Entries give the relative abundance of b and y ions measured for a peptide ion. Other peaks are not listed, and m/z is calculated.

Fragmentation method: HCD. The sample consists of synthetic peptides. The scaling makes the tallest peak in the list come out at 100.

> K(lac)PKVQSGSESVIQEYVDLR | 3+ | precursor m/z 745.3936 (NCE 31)
175.119=65 "y(1)"
288.203=87 "y(2)"
298.176=20 "b(2)"
327.203=3 "b(5)(2+)"
399.229=3 "b(7)(2+)"
403.230=36 "y(3)"
426.271=6 "b(3)"
502.298=14 "y(4)"
507.267=6 "b(9)(2+)"
518.277=6 "y(8)(2+)"
525.340=23 "b(4)"
550.783=18 "b(10)(2+)"
653.398=25 "b(5)"
665.362=62 "y(5)"
720.888=3 "b(13)(2+)"
740.430=4 "b(6)"
747.875=3 "y(13)(2+)"
785.410=5 "b(14)(2+)"
794.404=80 "y(6)"
797.452=11 "b(7)"
855.421=5 "y(15)(2+)"
884.484=9 "b(8)"
922.463=100 "y(7)"
1013.526=11 "b(9)"
1017.529=11 "y(18)(2+)"
1035.547=68 "y(8)"
1100.558=22 "b(10)"
1134.615=11 "y(9)"
1199.627=51 "b(11)"
1312.711=18 "b(12)"
1350.690=2 "y(11)"

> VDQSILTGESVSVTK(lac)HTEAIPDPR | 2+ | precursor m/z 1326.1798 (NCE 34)
175.119=12 "y(1)"
272.172=100 "y(2)"
343.161=4 "b(3)"
430.193=3 "b(4)"
484.251=3 "y(4)"
543.277=2 "b(5)"
597.336=4 "y(5)"
898.463=2 "y(8)"
998.503=2 "y(18)(2+)"
1035.522=2 "y(9)"
1336.686=3 "y(11)"
1522.786=5 "y(13)"
1894.950=2 "y(17)"
1983.987=2 "b(18)"

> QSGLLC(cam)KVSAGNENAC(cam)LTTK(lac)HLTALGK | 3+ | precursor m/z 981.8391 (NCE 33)
147.113=49 "y(1)"
204.134=11 "y(2)"
216.098=90 "b(2)"
273.119=20 "b(3)"
386.203=14 "b(4)"
443.744=9 "b(8)(2+)"
499.287=19 "b(5)"
845.388=10 "b(16)(2+)"
1044.551=100 "b(10)"

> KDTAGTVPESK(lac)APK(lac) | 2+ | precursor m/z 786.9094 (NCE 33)
219.134=1 "y(1)"
244.129=2 "b(2)"
345.177=4 "b(3)"
387.224=1 "y(3)"
416.214=17 "b(4)"
473.235=100 "b(5)"
673.352=2 "b(7)"
899.447=4 "b(9)"
900.467=2 "y(7)"
1354.685=1 "b(13)"